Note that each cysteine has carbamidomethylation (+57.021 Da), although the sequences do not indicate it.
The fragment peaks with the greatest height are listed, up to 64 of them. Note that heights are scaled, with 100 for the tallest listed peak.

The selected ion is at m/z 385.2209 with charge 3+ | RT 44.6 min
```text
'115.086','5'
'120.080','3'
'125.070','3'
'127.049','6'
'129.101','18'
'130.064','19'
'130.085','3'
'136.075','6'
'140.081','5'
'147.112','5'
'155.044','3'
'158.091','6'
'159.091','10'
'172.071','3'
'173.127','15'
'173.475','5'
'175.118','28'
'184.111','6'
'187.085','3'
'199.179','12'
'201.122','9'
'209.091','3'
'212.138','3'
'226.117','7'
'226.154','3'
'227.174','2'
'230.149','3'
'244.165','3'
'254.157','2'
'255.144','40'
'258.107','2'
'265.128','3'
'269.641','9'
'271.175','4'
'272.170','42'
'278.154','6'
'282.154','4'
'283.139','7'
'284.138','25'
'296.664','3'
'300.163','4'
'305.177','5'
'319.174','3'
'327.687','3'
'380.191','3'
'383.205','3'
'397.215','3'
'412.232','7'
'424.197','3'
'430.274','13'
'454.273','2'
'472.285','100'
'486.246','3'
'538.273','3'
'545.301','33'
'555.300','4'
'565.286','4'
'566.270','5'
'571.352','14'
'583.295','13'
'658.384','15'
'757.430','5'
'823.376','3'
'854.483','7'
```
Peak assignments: {"155.044": "b2-17", "158.091": "y1-17", "159.091": "W immonium", "172.071": "b2", "173.127": "internal-SL-28", "175.118": "y1", "201.122": "internal-SL", "226.154": "internal-KP", "255.144": "y2-17", "272.170": "y2", "282.154": "b3-18", "283.139": "b3-17", "284.138": "internal-PW", "300.163": "b3", "380.191": "b4-17", "383.205": "internal-PWV", "397.215": "b4", "412.232": "internal-KPW", "454.273": "y4-18", "472.285": "y4", "555.300": "a5", "565.286": "b5-18", "566.270": "b5-17", "571.352": "y5", "583.295": "b5", "757.430": "y6", "854.483": "y7"}
Putative IDs:
1. GNKPWVSLPR - 0.99
Formula: C53H84N16O13; Theoretical neutral mass: 1152.6404 Da; Intensity explained: 62%

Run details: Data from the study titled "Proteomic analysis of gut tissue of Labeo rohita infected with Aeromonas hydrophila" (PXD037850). The sample comes from Labeo rohita. Digestion protease: trypsin. Acquisition: HCD on Orbitrap Fusion.